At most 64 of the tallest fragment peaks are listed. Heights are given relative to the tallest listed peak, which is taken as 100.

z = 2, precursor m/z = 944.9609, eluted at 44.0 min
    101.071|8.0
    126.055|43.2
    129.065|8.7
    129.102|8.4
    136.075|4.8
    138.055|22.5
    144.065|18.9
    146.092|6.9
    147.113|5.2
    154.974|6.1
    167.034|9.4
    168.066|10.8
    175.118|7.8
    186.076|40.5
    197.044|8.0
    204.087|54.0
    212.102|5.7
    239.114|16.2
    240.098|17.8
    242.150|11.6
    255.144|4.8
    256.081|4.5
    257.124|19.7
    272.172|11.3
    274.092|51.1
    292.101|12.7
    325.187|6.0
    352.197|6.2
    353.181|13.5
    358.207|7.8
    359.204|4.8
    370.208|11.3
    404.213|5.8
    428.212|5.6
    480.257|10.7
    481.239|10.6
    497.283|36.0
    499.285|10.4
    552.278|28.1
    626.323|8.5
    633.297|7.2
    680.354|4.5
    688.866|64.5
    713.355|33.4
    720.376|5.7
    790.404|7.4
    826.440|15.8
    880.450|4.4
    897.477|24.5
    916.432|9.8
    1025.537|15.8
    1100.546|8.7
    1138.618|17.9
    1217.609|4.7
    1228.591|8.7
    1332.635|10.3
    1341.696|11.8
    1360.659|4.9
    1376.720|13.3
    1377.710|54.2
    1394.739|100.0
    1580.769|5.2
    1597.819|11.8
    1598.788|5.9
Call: QQLQALS(+494.17)EPQPR
How sure: probable, 90%
Modifications: O-linked sugar of composition HexNAc1NeuAc1 on S7; Elemental formula: C78H129N21O33; Mass error: +0.6 ppm; Explained intensity: 63%; Source protein: Golgi membrane protein 1 (GOLM1, Q8NBJ4); Protein positions: 198-209; Species: Homo sapiens
Fragment assignments: 101.07 -> a_1, 138.06 -> oxonium HexNAc fragment, 144.07 -> oxonium HexNAc fragment, 168.07 -> oxonium HexNAc-2H2O, 175.12 -> y_1, 186.08 -> oxonium HexNAc-H2O, 204.09 -> oxonium HexNAc, 239.11 -> b_2-H2O, 240.10 -> b_2-NH3, 242.15 -> internal-QL, 255.14 -> y_2-NH3, 257.12 -> b_2, 272.17 -> y_2, 274.09 -> oxonium NeuAc-H2O, 292.10 -> oxonium NeuAc, 352.20 -> b_3-H2O, 353.18 -> b_3-NH3, 370.21 -> b_3, 480.26 -> b_4-H2O, 481.24 -> b_4-NH3, 497.28 -> y_4, 552.28 -> b_5-NH3, 626.32 -> y_5, 713.36 -> y_6, 826.44 -> y_7, 880.45 -> b_8-H2O, 897.48 -> y_8, 1025.54 -> y_9, 1138.62 -> y_10, 1394.74 -> Y0, 1597.82 -> Y1

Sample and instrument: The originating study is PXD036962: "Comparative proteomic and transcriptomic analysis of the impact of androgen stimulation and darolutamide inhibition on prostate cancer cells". Source species: Homo sapiens. Sample conditions: strain: VCaP; material: prostate cancer cell line. For digestion, trypsin was used. Spectra from Q Exactive Plus, fragmentation method HCD.